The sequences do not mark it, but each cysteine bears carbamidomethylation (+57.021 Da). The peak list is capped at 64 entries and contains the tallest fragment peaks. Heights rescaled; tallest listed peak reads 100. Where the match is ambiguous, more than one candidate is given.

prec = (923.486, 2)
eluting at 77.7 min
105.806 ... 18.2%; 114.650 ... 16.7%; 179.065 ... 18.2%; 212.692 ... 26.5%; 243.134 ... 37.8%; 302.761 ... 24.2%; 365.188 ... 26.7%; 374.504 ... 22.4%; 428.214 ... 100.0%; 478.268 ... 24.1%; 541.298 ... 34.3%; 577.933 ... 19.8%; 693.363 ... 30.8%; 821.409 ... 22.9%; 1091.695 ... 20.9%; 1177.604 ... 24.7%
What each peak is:
y(3) +SMK: 365.188
y(4) +L: 478.268
y(6) +SQ: 693.363
y(7) +Q: 821.409
b(2) +(fo)-TL: 243.134
b(4) +QG: 428.214
b(5) +L: 541.298
Putative IDs: {"(fo)-TLQGLEIELQSQLSMK": "very weak, 20%", "(fo)-TIQGLEIELQSQLSMK": "very weak, 20%"}
Measured neutral mass: 1844.957 Da

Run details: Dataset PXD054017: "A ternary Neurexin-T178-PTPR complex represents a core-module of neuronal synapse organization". The study's record names Mus musculus and Rattus norvegicus. Experimental condition: genotype: T178B knockdown (shRNA); treatment: affinity purification with anti-PTPRS; method: Q Exactive HF-X, HCD top25. The peptides result from digestion with trypsin.